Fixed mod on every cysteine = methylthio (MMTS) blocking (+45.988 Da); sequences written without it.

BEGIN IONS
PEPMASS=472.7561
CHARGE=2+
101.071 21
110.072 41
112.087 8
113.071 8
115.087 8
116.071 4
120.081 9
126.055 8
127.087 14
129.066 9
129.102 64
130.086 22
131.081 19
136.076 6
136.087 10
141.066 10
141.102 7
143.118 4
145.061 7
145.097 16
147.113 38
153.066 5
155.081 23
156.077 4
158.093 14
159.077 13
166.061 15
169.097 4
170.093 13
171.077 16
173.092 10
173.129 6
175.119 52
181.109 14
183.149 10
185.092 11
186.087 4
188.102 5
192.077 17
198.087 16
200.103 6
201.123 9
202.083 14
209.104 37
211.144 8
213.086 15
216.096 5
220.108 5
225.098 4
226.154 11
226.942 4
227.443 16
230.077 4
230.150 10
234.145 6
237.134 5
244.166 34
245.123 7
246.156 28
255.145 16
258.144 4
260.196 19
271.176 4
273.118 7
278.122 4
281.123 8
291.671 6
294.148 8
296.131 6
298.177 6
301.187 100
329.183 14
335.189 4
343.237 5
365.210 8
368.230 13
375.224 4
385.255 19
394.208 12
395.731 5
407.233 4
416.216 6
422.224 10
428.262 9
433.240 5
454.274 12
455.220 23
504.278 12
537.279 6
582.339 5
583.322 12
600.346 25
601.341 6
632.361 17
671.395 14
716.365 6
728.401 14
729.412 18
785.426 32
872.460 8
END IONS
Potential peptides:
  QSPPISTSK	probable, 90%
PTMs: none
Chemical formula: C40H69N11O15
Calculated monoisotopic mass: 943.4975 Da
Precursor mass error: +0.2 ppm
Intensity explained: 18%
Backbone bonds with an ion: 6 of 8
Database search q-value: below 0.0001
Residues whose order the peaks leave open: Q1-S2, P4-I5
Labelled peaks: a1+ (101.07), y1-H2O+ (129.10), y1-NH3+ (130.09), y1+ (147.11), a2+ (188.10), b2-H2O+ (198.09), b2+ (216.10), y2+ (234.15), y3+ (335.19), y7++ (365.21), y4+ (422.22), y6+ (632.36), y7+ (729.41)

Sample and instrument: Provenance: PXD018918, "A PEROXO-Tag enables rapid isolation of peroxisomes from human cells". The analysed material came from Homo sapiens. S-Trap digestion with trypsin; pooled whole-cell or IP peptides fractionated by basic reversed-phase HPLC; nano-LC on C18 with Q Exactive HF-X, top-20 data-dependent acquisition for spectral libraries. Recorded for this sample: strain: HEK293T; material: whole-cell lysate; extract: none (whole-cell digest); pool: Control-PEROXO and HA-PEROXO cells combined, high pH fractionated. Protease for the digest: trypsin. The mass spectrometer used for acquisition was Q Exactive HF-X.